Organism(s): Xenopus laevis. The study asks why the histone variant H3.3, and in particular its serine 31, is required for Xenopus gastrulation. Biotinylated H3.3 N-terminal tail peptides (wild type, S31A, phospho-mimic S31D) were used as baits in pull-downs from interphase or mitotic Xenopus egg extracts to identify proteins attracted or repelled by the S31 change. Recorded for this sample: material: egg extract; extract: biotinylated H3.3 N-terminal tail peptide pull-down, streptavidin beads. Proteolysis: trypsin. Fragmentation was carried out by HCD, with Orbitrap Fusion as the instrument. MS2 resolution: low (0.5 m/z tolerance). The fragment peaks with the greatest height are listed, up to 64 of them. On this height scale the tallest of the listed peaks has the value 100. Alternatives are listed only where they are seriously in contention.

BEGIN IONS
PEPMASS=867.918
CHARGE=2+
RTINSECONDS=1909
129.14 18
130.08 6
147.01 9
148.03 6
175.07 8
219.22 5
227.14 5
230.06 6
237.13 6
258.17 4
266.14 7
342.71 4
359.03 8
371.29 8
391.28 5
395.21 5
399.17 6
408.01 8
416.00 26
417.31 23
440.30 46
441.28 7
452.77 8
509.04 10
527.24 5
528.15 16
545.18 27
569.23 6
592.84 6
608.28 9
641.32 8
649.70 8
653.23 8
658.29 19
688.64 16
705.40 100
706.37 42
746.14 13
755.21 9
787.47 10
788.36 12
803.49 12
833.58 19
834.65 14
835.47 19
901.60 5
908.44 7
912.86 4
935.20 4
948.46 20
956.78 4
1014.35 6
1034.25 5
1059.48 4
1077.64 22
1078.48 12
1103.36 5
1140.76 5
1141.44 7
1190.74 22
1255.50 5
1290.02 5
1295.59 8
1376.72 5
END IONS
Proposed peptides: {"[Acetyl]-SDNGELEDKPPAPPAR": 0.99}
Elemental formula: C73H115N21O28
Calculated monoisotopic mass: 1733.8220 Da
Explained intensity: 65%
Bonds covered: 12 of 15
Order not shown by the fragments: P11-A12, P13-A15
Marked peaks: [(175.07, "y1"), (227.14, "b2-H2O"), (359.03, "b3"), (399.17, "b4-NH3"), (416.00, "b4"), (417.31, "y8++"), (440.30, "y4"), (441.28, "y4 isotope"), (527.24, "b5-H2O"), (528.15, "b5-NH3"), (545.18, "b5"), (608.28, "y6"), (641.32, "b6-NH3"), (658.29, "b6"), (705.40, "y7"), (706.37, "y7 isotope"), (746.14, "y14++"), (787.47, "b7"), (803.49, "y15++"), (833.58, "y8"), (948.46, "y9"), (1059.48, "y10-H2O"), (1077.64, "y10"), (1078.48, "y10 isotope"), (1190.74, "y11"), (1295.59, "b12"), (1376.72, "y13")]